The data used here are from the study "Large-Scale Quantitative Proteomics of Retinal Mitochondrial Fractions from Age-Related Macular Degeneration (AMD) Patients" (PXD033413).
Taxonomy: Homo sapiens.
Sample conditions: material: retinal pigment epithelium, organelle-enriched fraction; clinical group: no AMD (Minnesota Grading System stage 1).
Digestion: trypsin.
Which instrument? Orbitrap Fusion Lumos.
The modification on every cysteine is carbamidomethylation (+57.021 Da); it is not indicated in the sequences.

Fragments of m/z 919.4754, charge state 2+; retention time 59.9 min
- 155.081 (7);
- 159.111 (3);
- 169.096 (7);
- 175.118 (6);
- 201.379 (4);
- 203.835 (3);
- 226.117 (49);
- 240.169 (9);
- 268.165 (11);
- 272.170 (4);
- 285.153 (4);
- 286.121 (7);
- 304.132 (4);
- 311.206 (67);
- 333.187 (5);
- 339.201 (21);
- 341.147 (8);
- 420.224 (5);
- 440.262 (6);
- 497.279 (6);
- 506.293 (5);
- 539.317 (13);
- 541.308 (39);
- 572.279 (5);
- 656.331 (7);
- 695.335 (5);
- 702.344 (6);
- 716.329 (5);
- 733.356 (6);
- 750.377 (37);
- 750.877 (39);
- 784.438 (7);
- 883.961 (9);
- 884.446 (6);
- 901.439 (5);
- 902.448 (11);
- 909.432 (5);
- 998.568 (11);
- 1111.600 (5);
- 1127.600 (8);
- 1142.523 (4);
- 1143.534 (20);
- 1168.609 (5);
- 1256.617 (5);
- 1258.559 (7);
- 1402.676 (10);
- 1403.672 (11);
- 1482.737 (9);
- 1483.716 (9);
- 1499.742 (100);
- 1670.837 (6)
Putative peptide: APGIPSGMETLKDTPAPR
Match confidence: 99%
Monoisotopic mass: 1836.9404 Da
Mass error: -2.2 ppm
Backbone bonds with an ion: 13 of 17
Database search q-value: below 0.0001
Protein: Sulfotransferase 1A1 (SULT1A1, P50225)
Protein positions: 86-103
Taxon: Homo sapiens
Observed mass: 1836.936 Da
Stretches of unproven order: S6-M8, T10-L11, P15-A16
Peak labels: 175.118 y1, 272.170 y2, 440.262 y4, 541.308 y5, 656.331 y6, 784.438 y7, 998.568 y9, 1127.600 y10, 1402.676 y13, 1499.742 y14, 750.377 y14++, 883.961 y17++, 169.096 b2, 226.117 b3, 339.201 b4, 1482.737 y14-NH3, 311.206 a4, 155.081 int PG, 268.165 int PGI, 750.877 y14++ iso1, 1403.672 y13 iso1